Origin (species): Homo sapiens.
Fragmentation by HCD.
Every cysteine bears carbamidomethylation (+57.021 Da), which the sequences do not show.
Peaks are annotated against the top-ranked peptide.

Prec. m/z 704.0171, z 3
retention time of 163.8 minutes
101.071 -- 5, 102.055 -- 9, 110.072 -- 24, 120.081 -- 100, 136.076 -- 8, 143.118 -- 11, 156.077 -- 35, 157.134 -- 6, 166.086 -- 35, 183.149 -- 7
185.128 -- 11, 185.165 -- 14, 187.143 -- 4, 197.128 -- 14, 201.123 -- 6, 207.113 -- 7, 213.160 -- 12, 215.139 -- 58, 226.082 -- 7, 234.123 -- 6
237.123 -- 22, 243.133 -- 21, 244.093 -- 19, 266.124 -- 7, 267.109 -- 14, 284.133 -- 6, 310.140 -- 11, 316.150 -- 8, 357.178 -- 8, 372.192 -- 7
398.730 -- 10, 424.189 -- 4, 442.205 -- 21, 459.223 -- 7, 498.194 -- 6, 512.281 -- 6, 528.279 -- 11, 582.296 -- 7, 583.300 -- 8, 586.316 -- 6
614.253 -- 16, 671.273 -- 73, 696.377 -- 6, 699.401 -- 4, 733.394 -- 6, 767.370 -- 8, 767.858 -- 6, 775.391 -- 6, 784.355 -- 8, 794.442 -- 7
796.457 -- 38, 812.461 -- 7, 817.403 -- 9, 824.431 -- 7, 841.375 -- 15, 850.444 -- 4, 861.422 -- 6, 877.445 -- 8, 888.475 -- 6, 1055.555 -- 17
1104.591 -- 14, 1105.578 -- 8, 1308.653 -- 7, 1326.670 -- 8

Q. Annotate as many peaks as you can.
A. y1+ 156.077, y2+ 284.133, y4+ 442.205, y6+ 614.253, y7+ 671.273, y8+ 784.355, y9+ 841.375, y16++ 817.403, b2+ 243.133, b7+ 824.431, b12+ 1326.670, y2-H2O+ 266.124, y2-NH3+ 267.109, y4-H2O+ 424.189, b3-H2O+ 372.192, b4-H2O+ 459.223, b8-H2O+ 877.445, b10-H2O+ 1104.591, b10-NH3+ 1105.578, b12-H2O+ 1308.653, a1+ 102.055, a2+ 215.139, internal AL-CO 157.134, internal AL 185.128, Q immonium 101.071, H immonium 110.072, F immonium 120.081

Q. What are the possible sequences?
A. ELFSPLHALNFGIGGDGTQH 0.99

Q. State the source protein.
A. Platelet-activating factor acetylhydrolase IB subunit alpha1 (PAFAH1B3, Q15102), residues 60 to 79.

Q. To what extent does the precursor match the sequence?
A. The theoretical m/z is 704.0166, which gives an error of +0.7 ppm.

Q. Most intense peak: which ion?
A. m/z 120.081 is identified as F immonium, representing the immonium ion of phenylalanine.

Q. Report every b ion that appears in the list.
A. b2, b7 and b12.